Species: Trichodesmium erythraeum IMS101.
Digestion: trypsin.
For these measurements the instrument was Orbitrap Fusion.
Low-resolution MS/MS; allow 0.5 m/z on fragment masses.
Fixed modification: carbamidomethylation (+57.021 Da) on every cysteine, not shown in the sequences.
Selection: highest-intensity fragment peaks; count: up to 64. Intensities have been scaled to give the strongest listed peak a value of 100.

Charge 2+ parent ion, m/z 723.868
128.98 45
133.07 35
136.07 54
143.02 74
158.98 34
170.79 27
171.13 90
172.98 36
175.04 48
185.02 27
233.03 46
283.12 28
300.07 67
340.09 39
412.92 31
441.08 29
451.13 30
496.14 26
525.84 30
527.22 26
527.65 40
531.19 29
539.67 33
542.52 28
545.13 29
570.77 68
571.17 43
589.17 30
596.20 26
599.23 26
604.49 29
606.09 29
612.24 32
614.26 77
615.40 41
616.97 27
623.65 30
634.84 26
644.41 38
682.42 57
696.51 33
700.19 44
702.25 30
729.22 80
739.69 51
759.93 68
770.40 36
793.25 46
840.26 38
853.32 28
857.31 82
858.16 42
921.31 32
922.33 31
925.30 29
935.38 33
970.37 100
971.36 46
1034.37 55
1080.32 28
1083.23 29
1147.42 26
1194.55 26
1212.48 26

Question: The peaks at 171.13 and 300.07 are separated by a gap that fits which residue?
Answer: Peak-to-peak difference 128.94; matches glutamate (E), residue mass 129.04.

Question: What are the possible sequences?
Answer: GLEILQDM(ox)LNER, 99%

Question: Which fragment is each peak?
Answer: 175.04 is y1 | 531.19 is y4 | 793.25 is y6 | 921.31 is y7 | 1034.37 is y8 | 1147.42 is y9 | 171.13 is b2 | 300.07 is b3 | 143.02 is a2

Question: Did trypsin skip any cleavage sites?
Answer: Missed sites: 0.

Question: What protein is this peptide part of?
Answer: Heat shock protein DnaJ-like (Tery_5067, Q10UV3), residues 269 to 280.

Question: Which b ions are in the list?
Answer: b2 and b3.